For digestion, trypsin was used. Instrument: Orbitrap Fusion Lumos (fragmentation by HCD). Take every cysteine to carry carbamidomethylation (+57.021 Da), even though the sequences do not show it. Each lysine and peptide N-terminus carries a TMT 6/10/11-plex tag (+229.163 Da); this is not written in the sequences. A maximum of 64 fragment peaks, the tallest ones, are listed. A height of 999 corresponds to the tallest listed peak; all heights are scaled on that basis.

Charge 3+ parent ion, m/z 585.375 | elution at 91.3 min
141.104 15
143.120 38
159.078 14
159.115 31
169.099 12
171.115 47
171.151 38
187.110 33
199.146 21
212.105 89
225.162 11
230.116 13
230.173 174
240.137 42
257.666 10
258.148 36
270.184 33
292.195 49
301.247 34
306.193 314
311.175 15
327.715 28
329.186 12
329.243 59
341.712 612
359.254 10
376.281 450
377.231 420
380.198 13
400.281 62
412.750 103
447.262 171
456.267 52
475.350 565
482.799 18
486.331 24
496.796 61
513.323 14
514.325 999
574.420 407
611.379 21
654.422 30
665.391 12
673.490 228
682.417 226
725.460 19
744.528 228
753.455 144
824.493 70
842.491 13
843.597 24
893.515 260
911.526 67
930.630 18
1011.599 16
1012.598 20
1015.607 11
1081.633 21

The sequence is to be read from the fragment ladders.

Precursor m/z 585.375, charge 3+, neutral mass 1753.103 Da.

y ions, from the C-terminus, starting at water plus a proton (19.018):
y1 376.281: +357.263 = K(+229.16)
y2 475.350: +99.069 = V
y3 574.420: +99.070 = V
y4 673.490: +99.070 = V
y5 744.528: +71.038 = A
y6 843.597: +99.069 = V
y7 930.630: +87.033 = S
Step from the final y ion to the whole peptide (MH+): 823.48 = a gap (residues unknown)

b series, read from the N-terminus, beginning at a proton (1.007):
b1 329.243: +328.236 = V with the terminal +229.16
b2 400.281: +71.038 = A
b3 514.325: +114.044 = N
b4 611.379: +97.054 = P
b5 682.417: +71.038 = A
b6 753.455: +71.038 = A
b7 824.493: +71.038 = A
b8 911.526: +87.033 = S
b10 1081.633: +170.107 = a gap (could be A + V, or G + L/I, in either order)

The matching sequence is VANPAAASVAVVVK, which has a calculated mass of 1753.087 Da.

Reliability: high, 99%
Peak annotations: 141.104 is int. PA-CO, 143.120 is int. VA-CO, 159.078 is int. AS, 159.115 is int. SV-CO, 169.099 is int. PA, 171.115 is int. VA, 171.151 is int. VV-CO, 187.110 is int. SV, 199.146 is int. VV, 212.105 is int. NP, 230.116 is int. AAS, 230.173 is tag ion, 240.137 is int. PAA, 258.148 is int. ASV, 270.184 is int. VAV, 301.247 is a1, 311.175 is int. PAAA, 329.186 is int. AASV, 329.243 is b1, 359.254 is y1-NH3, 376.281 is y1, 400.281 is b2, 475.350 is y2, 486.331 is a3, 514.325 is b3, 574.420 is y3, 611.379 is b4, 654.422 is a5, 665.391 is b5-NH3, 673.490 is y4, 682.417 is b5, 725.460 is a6, 744.528 is y5, 753.455 is b6, 824.493 is b7, 843.597 is y6, 893.515 is b8-H2O, 911.526 is b8, 930.630 is y7, 1081.633 is b10